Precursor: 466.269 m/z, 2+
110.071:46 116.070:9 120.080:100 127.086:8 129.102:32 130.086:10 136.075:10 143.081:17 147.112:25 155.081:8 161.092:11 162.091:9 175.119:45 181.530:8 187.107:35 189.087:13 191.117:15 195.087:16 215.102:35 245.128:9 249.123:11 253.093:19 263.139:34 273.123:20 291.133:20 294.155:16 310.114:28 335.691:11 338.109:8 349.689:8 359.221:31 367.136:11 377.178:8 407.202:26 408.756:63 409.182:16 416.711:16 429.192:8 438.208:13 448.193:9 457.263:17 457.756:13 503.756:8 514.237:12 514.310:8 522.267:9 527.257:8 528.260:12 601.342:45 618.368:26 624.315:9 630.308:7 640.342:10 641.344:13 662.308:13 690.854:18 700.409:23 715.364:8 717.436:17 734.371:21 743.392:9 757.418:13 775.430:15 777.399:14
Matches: {"DVVSSLRR": "95%"}
Modifications: none | Molecular formula: C38H70N14O13 | Calculated mass: 930.5247 Da | Matched intensity: 31% | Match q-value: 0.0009 | Organism: Homo sapiens | Precursor neutral mass: 930.523 Da
Labelled peaks:
408.756,y(7)++
601.342,y(5)-NH3
175.119,y(1)
215.102,b(2)
187.107,a(2)
359.221,y(6)++
618.368,y(5)
700.409,y(6)-NH3
457.263,p-H2O++
717.436,y(6)
757.418,b(7)
457.756,p-NH3++
514.310,y(4)-NH3

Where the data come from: Source species: Homo sapiens. Recorded for this sample: strain: JVM2; material: nuclear protein extract; genotype: BioID2-SOX11 fusion; treatment: doxycycline 0.1 ug/mL and biotin 50 uM; time: 24 h; extract: streptavidin pull-down of biotinylated proteins. For digestion, trypsin was used. Precursors were fragmented using HCD; instrument: Orbitrap Fusion Lumos.